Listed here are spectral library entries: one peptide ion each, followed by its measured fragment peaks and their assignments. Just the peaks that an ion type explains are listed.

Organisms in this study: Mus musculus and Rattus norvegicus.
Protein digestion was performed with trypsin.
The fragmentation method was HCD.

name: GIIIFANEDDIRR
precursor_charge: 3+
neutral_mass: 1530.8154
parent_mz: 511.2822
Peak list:
568.281 , 1.00 (y9(2+))
143.119 , 0.93 (a2)
120.082 , 0.89 (F immonium)
624.821 , 0.75 (y10(2+))
681.367 , 0.60 (y11(2+))
175.120 , 0.53 (y1)
199.182 , 0.40 (II-CO internal)
284.199 , 0.24 (b3)
171.113 , 0.22 (b2)
494.744 , 0.18 (y8(2+))
444.304 , 0.15 (y3)
227.177 , 0.14 (II internal)
233.166 , 0.13 (IF-CO internal)
222.656 , 0.12 (y3(2+))
261.159 , 0.12 (IF internal)
900.416 , 0.11 (y7-NH3)
337.685 , 0.11 (y5(2+))
971.459 , 0.09 (y8-NH3)
450.714 , 0.09 (y7-NH3(2+))
786.371 , 0.09 (y6-NH3)
459.228 , 0.08 (y7(2+))
559.765 , 0.08 (y9-NH3(2+))
657.329 , 0.07 (y5-NH3)
674.362 , 0.07 (y5)
486.232 , 0.07 (y8-NH3(2+))
1118.526 , 0.07 (y9-NH3)
559.329 , 0.07 (y4)
112.088 , 0.07 (R-NH3 immonium)
280.170 , 0.06 (y4(2+))
427.279 , 0.05 (y3-NH3)
Match probability: 99%

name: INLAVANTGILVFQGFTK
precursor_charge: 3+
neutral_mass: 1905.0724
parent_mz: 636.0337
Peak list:
727.379 , 1.00 (y6)
120.082 , 0.93 (F immonium)
228.135 , 0.87 (b2)
826.445 , 0.68 (y7)
939.531 , 0.59 (y8)
452.254 , 0.51 (y4)
185.166 , 0.40 (LV-CO internal)
147.113 , 0.30 (y1)
341.219 , 0.28 (b3)
276.135 , 0.26 (FQ internal)
129.103 , 0.24 (y1-H2O)
248.161 , 0.23 (y2)
299.173 , 0.21 (NLA internal)
200.141 , 0.21 (a2)
580.311 , 0.20 (y5)
511.326 , 0.19 (b5)
211.109 , 0.19 (b2-NH3)
412.256 , 0.19 (b4)
398.241 , 0.19 (NLAV internal)
143.118 , 0.18 (AV-CO internal)
563.282 , 0.16 (y5-NH3)
837.447 , 0.16 (b9-NH3)
333.157 , 0.16 (FQG internal)
950.539 , 0.14 (b10-NH3)
213.161 , 0.14 (LV internal)
171.114 , 0.13 (AV internal)
836.458 , 0.13 (b9-H2O)
185.130 , 0.12 (LA internal)
130.087 , 0.12 (y1-NH3)
284.200 , 0.10 (LAV internal)
157.133 , 0.09 (LA-CO internal)
101.072 , 0.09 (Q immonium)
Match probability: 99%

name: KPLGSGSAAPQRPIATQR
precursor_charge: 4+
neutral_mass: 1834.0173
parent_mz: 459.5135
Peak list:
533.812 , 1.00 (y9(2+))
698.386 , 0.22 (b8)
356.209 , 0.22 (y9(3+))
569.331 , 0.16 (y10(2+))
175.120 , 0.15 (y1)
485.285 , 0.12 (y8(2+))
685.400 , 0.11 (y6)
609.338 , 0.10 (b7-H2O)
627.348 , 0.09 (b7)
680.374 , 0.08 (b8-H2O)
604.849 , 0.07 (y11(2+))
382.220 , 0.06 (PQR internal)
525.299 , 0.05 (y9-NH3(2+))
101.071 , 0.04 (Q immonium)
226.120 , 0.04 (PQ internal)
769.423 , 0.03 (b9)
421.256 , 0.03 (y7(2+))
475.260 , 0.03 (y4)
404.226 , 0.03 (y3)
226.156 , 0.02 (b2)
Match probability: 99%

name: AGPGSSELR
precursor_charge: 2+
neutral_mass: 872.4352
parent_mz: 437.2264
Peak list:
648.333 , 1.00 (y6)
373.197 , 0.75 (y7(2+))
591.312 , 0.29 (y5)
127.087 , 0.22 (GP-CO internal)
288.204 , 0.19 (y2)
175.120 , 0.19 (y1)
155.082 , 0.18 (GP internal)
745.386 , 0.18 (y7)
364.192 , 0.17 (y7-H2O(2+))
504.280 , 0.14 (y4)
630.325 , 0.08 (y6-H2O)
400.222 , 0.07 (y3-NH3)
101.072 , 0.07 (a2)
392.701 , 0.06 (y8-H2O(2+))
401.708 , 0.03 (y8(2+))
242.115 , 0.03 (PGS internal)
102.056 , 0.03 (E immonium)
458.189 , 0.03 (PGSSE internal)
158.094 , 0.03 (y1-NH3)
212.103 , 0.03 (GPG internal)
129.066 , 0.03 (b2)
271.179 , 0.02 (y2-NH3)
417.248 , 0.02 (y3)
217.083 , 0.02 (SE internal)
112.088 , 0.02 (R-NH3 immonium)
Match probability: 99%